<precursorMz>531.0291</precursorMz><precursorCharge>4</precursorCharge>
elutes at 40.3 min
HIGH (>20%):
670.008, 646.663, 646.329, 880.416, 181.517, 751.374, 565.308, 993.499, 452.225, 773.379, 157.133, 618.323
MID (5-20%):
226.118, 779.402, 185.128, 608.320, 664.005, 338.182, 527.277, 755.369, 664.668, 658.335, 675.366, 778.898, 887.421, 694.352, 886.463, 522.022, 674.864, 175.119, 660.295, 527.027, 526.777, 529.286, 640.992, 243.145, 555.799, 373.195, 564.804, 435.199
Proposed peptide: LADRESTINKLEGELNYR
ID confidence: very high, 99%
Modified residues: none | Molecular formula: C90H149N27O32 | Monoisotopic mass: 2120.0862 Da | Explained intensity: 80% | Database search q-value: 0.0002 | Protein match: Uncharacterized protein (CHLRE_05g239500v5, A0A2K3DT34) | Residues: 272-289 | Neutral mass: 2120.087 Da
Explained peaks: 175.119 = y1+; 338.182 = y2+; 452.225 = y3+; 565.308 = y4+; 694.352 = y5+; 751.374 = y6+; 880.416 = y7+; 993.499 = y8+; 618.323 = y10++; 674.864 = y11++; 646.329 = y16+++; 670.008 = y17+++; 185.128 = b2+; 773.379 = b7+; 886.463 = b8+; 564.804 = b10++; 778.898 = b14++; 435.199 = y3-NH3+; 755.369 = b7-H2O+; 555.799 = b10-H2O++; 157.133 = a2+; 526.777 = precursor-NH3++++; 243.145 = int. NK; 527.027 = precursor-NH3++++ isotope; 527.277 = precursor-NH3++++ 2nd isotope; 646.663 = y16+++ isotope; 675.366 = y11++ isotope; 779.402 = b14++ isotope

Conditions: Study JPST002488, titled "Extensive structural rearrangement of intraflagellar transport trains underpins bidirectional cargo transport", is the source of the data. The sample derives from Chlamydomonas reinhardtii. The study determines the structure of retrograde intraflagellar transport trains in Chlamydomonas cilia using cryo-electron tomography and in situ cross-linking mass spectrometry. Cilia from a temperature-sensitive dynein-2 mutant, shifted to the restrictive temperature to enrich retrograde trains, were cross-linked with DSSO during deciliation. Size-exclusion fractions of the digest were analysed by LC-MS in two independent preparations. Sample details: strain: CC-4422 (dhc1b-3, mt+); genotype: dhc1b-3 temperature-sensitive dynein-2 heavy chain mutant; material: cilia; treatment: 34 °C for 10 hours, in situ DSSO cross-linking; medium: Tris-acetate-phosphate (TAP); extract: DSSO cross-linked peptides, size exclusion chromatography fraction; fraction: SEC C4. The protease used was trypsin. MS/MS acquired on Orbitrap Eclipse.